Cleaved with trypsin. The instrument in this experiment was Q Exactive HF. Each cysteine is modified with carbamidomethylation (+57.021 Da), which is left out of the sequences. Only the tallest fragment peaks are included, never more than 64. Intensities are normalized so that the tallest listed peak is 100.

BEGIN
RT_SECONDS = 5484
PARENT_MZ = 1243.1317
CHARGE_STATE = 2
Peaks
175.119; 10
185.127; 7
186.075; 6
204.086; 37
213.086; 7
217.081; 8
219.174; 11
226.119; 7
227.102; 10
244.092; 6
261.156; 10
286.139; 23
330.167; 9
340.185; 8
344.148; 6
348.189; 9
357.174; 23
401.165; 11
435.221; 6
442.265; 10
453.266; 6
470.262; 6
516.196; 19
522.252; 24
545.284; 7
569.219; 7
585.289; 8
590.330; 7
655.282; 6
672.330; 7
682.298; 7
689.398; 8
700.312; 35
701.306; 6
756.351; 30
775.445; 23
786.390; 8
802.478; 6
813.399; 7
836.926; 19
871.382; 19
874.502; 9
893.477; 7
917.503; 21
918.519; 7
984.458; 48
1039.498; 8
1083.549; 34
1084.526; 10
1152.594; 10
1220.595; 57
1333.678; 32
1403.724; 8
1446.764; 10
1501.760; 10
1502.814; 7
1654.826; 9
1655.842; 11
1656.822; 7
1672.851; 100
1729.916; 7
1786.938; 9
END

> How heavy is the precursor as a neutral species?
2484.249 Da, obtained as 2 × (m/z − 1.00728).

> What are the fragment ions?
mz,ion
1672.851,y15
1220.595,y11
984.458,y9
700.312,b7
1083.549,y10
1333.678,y12
756.351,y7
522.252,y5
357.174,b4
286.139,int. DGL
836.926,y15++
871.382,y8
1655.842,y15-NH3
401.165,int. DGLD
442.265,a5
1446.764,y13
261.156,y2
1152.594,b11
227.102,int. PE
348.189,y3
1654.826,y15-H2O
585.289,b6
1039.498,b10
340.185,int. LPE
689.398,int. PEILHV
682.298,b7-H2O
893.477,y16++
813.399,b8
1729.916,b16
590.330,int. PEILH
185.127,b2
344.148,int. LDD
470.262,b5
244.092,int. ADG
435.221,y4

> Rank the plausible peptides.
LADGLDDLPEILHVLDSFSSSNK
ID confidence: 0.99
Competing matches: -

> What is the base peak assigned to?
That's y15 at m/z 1672.851, in other words the last 15 residues (PEILHVLDSFSSSNK), charge 1+.

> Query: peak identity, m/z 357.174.
m/z 357.174 = b4; the first 4 residues (LADG), charge 1+.